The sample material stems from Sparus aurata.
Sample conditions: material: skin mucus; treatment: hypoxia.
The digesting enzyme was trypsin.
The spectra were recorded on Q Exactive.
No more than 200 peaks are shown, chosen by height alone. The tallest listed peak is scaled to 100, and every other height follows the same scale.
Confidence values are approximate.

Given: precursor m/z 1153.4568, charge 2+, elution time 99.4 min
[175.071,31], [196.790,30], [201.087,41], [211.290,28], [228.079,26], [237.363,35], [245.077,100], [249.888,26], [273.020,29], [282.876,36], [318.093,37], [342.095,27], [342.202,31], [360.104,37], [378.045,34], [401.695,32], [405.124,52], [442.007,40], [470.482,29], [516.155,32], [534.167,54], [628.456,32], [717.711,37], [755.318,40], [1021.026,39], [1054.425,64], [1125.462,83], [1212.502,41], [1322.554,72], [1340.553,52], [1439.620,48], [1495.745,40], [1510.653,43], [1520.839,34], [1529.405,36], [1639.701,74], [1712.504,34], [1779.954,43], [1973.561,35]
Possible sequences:
- FSAFDYADHASQVAESSDDED (0.90)
Chemical formula: C97H132N24O42 | Theoretical neutral mass: 2304.8931 Da | Error: +2.6 ppm | Share of listed intensity explained: 39% | Cleavages seen: 7 of 20 | Precursor neutral mass: 2304.899 Da | Cleavage: one end was not made by the enzyme | Order not shown by the fragments: F1-H9, S16-D21
Assigned peaks: 245.077 -> y2-H2O, 1125.462 -> b10, 1639.701 -> b15, 1054.425 -> b9, 1340.553 -> b12, 405.124 -> int(SSDD), 1439.620 -> b13, 1510.653 -> b14, 1212.502 -> b11, 360.104 -> y3-H2O, 318.093 -> int(SDD)